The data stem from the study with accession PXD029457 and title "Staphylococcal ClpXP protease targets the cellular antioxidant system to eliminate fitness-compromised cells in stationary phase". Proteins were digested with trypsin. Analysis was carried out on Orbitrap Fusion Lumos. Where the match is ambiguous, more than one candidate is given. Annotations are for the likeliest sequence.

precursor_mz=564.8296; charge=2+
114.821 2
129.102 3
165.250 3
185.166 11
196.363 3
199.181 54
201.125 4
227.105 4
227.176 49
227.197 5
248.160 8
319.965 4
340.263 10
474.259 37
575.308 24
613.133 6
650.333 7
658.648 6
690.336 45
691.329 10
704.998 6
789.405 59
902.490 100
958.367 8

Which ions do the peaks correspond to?
y1-H2O = 129.10; a2 = 199.18; internal PE = 227.11; b2 = 227.18; y2 = 248.16; b3 = 340.26; y4 = 474.26; y5 = 575.31; y6 = 690.34; y7 = 789.41; y8 = 902.49

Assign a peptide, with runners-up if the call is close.
* LLLVDTPETK (99%)

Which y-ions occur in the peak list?
y2, y4, y5, y6, y7 and y8.

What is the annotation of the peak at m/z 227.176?
The identity of the m/z 227.176 peak is b2: the first 2 residues (LL), charge 1+.